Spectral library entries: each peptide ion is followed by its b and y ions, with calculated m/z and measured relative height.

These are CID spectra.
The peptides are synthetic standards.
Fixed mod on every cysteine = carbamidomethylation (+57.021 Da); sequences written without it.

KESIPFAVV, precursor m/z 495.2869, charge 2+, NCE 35
217.155 (5) [y2]
387.213 (15) [b7^2]
436.747 (100) [b8^2]
458.261 (34) [b4]
532.313 (25) [y5]
702.382 (2) [b6]
773.419 (27) [b7]
872.488 (28) [b8]

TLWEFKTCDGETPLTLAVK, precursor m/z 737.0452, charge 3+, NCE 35
215.139 (2) [b2]
317.218 (1) [y3]
371.247 (6) [y7^2]
401.218 (3) [b3]
421.771 (3) [y8^2]
430.302 (1) [y4]
530.261 (4) [b4]
531.350 (3) [y5]
533.755 (2) [b8^2]
572.316 (3) [y11^2]
591.268 (5) [b9^2]
619.779 (3) [b10^2]
644.434 (5) [y6]
652.332 (3) [y12^2]
677.329 (5) [b5]
684.300 (7) [b11^2]
702.856 (6) [y13^2]
741.487 (6) [y7]
766.903 (3) [y14^2]
783.351 (2) [b13^2]
805.424 (2) [b6]
839.893 (3) [b14^2]
840.437 (20) [y15^2]
842.535 (10) [y8]
890.417 (2) [b15^2]
904.959 (24) [y16^2]
906.472 (8) [b7]
946.959 (3) [b16^2]
971.577 (2) [y9]
982.477 (4) [b17^2]
997.998 (100) [y17^2]
1028.599 (4) [y10]
1032.011 (5) [b18^2]
1066.503 (2) [b8]
1143.626 (1) [y11]
1181.530 (1) [b9]
1367.594 (1) [b11]
1468.641 (1) [b12]

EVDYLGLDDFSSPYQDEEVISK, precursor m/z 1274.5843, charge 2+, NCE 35
446.297 (4) [y4]
507.209 (2) [b4]
575.340 (4) [y5]
620.293 (4) [b5]
677.314 (4) [b6]
691.328 (1) [y12^2]
704.383 (5) [y6]
790.398 (7) [b7]
819.409 (8) [y7]
905.425 (4) [b8]
947.468 (6) [y8]
964.942 (3) [y17^2]
1020.452 (5) [b9]
1021.484 (8) [y18^2]
1103.015 (7) [y19^2]
1110.531 (5) [y9]
1160.529 (3) [y20^2]
1167.520 (14) [b10]
1207.584 (100) [y10]
1210.063 (3) [y21^2]
1254.552 (12) [b11]
1294.616 (48) [y11]
1341.584 (11) [b12]
1381.648 (49) [y12]
1528.717 (21) [y13]
1601.701 (2) [b14]
1643.744 (19) [y14]
1729.759 (2) [b15]
1758.771 (27) [y15]
1844.786 (1) [b16]
1871.854 (5) [y16]
1928.876 (28) [y17]
1973.829 (2) [b17]

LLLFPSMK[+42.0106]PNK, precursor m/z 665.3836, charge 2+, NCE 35
227.175 (11) [b2]
261.156 (3) [y2]
340.259 (19) [b3]
358.208 (10) [y3]
422.223 (14) [y7^2]
486.783 (1) [b8^2]
487.328 (19) [b4]
495.758 (11) [y8^2]
528.314 (5) [y4]
552.299 (15) [y9^2]
584.381 (2) [b5]
608.842 (4) [y10^2]
659.354 (3) [y5]
746.387 (3) [y6]
802.453 (4) [b7]
843.439 (100) [y7]
972.559 (14) [b8]
990.508 (28) [y8]
1103.592 (12) [y9]
1183.654 (2) [b10]

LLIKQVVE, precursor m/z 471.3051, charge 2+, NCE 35
148.060 (29) [y1]
227.175 (41) [b2]
247.129 (20) [y2]
340.259 (9) [b3]
346.197 (1) [y3]
348.244 (9) [b6^2]
358.221 (4) [y6^2]
397.779 (44) [b7^2]
414.763 (5) [y7^2]
596.413 (3) [b5]
602.351 (19) [y5]
695.481 (49) [b6]
715.435 (89) [y6]
794.550 (100) [b7]
828.519 (2) [y7]

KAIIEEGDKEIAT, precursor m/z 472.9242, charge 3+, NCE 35
191.103 (1) [y2]
313.223 (1) [b3]
426.307 (4) [b4]
428.724 (1) [b8^2]
433.229 (4) [y4]
555.350 (9) [b5]
557.293 (10) [b10^2]
613.835 (14) [b11^2]
649.354 (100) [b12^2]
684.393 (4) [b6]
856.441 (1) [b8]